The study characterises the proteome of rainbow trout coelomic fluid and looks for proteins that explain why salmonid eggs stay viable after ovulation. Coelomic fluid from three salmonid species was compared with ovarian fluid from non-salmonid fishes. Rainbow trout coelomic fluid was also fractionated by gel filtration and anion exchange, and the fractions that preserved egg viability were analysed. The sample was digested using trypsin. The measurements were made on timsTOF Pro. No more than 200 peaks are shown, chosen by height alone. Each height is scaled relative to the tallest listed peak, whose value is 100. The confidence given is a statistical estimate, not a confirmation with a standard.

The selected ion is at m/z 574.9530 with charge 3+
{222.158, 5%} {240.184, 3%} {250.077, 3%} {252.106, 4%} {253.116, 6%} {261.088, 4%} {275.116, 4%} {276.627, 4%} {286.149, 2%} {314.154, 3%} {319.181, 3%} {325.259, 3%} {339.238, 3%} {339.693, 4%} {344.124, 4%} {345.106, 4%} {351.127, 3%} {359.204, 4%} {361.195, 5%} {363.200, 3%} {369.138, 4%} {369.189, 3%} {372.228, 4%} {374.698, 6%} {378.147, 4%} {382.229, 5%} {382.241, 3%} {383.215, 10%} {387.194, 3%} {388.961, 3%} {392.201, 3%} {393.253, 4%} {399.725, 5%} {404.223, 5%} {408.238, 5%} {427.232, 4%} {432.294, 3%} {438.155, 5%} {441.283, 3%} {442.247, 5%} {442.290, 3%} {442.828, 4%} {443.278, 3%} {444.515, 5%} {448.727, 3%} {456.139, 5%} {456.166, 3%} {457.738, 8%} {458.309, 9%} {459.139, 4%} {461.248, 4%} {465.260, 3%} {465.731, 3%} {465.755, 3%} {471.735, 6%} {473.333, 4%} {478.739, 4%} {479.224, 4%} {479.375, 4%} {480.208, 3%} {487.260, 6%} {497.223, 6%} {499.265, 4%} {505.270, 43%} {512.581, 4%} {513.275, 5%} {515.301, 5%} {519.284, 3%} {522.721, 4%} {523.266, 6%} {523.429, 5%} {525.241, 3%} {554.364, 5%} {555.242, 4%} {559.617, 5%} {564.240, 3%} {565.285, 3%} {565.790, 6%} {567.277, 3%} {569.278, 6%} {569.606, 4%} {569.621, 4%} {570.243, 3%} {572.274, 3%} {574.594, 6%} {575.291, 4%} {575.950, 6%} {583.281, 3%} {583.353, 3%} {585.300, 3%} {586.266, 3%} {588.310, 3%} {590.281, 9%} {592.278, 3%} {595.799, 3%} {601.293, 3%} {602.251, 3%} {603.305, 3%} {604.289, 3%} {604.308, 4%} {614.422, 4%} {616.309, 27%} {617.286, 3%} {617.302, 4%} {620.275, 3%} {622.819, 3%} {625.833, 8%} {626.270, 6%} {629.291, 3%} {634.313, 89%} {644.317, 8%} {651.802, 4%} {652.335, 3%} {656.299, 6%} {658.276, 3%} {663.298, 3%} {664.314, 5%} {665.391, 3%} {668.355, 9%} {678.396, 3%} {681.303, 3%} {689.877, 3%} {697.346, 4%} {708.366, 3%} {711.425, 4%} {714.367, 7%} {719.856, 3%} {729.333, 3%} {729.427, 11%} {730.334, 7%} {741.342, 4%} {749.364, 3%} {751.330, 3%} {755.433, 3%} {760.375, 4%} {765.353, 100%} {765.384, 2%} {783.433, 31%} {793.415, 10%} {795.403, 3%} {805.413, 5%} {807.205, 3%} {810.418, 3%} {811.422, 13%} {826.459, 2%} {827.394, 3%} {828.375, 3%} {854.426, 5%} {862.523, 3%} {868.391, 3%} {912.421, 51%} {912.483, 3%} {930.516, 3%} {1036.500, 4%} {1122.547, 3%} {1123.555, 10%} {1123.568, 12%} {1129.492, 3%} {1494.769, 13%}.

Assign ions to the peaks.
261.088 int. ME, 286.149 y2-NH3, 339.238 int. KPI, 345.106 b3, 387.194 y3-NH3, 392.201 int. IFM, 404.223 y3, 456.166 b4-NH3, 487.260 y4-H2O, 505.270 y4, 569.278 prec-NH3+++, 583.281 b5-H2O, 601.293 b5, 617.286 y5-NH3, 625.833 y10++, 634.313 y5, 651.802 b11-NH3++, 689.877 y11++, 765.353 y6, 783.433 a7, 793.415 b7-H2O, 795.403 y13-H2O++, 811.422 b7, 912.421 y7, 1122.547 y9

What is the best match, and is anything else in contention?
1. DNDKKPIFMETTQR	99%

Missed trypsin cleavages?
1, namely after K4.

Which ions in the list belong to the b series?
b3, b5 and b7.